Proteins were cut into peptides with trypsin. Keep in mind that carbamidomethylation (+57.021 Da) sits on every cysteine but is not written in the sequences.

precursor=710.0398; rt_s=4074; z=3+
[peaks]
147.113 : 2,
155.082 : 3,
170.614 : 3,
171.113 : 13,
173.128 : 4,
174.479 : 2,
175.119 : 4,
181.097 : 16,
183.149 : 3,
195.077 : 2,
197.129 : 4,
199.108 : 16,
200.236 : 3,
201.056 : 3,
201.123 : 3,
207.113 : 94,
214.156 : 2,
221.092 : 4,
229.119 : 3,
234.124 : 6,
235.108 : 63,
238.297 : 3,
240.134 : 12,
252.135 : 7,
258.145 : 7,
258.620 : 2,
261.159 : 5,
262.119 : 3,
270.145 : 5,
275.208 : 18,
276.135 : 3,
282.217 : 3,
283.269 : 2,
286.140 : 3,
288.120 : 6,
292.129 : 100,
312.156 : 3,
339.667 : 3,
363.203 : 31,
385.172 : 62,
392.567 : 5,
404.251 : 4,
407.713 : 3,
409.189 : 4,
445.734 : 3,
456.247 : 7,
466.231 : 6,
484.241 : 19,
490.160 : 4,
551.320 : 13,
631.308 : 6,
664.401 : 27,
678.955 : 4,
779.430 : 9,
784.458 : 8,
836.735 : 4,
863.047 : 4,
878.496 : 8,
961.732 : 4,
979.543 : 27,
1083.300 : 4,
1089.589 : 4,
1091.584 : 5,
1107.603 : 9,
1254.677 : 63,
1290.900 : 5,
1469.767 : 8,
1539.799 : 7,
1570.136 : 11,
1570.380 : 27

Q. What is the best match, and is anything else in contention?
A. AYGVPTADVFQTVDLFEKK, very strong, 99%

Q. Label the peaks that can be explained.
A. 147.113: y1, 171.113: internal-PT-CO, 173.128: internal-TV-CO, 181.097: internal-PT-H2O, 197.129: internal-VP, 199.108: internal-PT, 201.123: internal-TV, 207.113: a2, 221.092: internal-YG, 229.119: internal-DL, 235.108: b2, 240.134: internal-EK-H2O, 252.135: internal-PTA-H2O, 258.145: internal-EK, 261.159: internal-LF, 270.145: internal-PTA, 275.208: y2, 276.135: internal-FQ, 286.140: internal-ADV, 288.120: internal-TAD, 292.129: b3, 385.172: internal-PTAD, 404.251: y3, 484.241: internal-PTADV, 551.320: y4, 631.308: internal-PTADVF, 664.401: y5, 779.430: y6, 878.496: y7, 979.543: y8, 1089.589: y9-H2O, 1107.603: y9, 1254.677: y10, 1539.799: y13

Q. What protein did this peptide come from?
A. Transgelin (A0A913KVP0), residues 96 to 114; it is shared, with other genes numbering 2.

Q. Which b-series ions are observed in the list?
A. b2 and b3.

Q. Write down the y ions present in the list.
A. y1, y2, y3, y4, y5, y6, y7, y8, y9, y10 and y13.

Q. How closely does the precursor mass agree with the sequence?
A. Computed m/z 710.0369, giving +4.1 ppm error.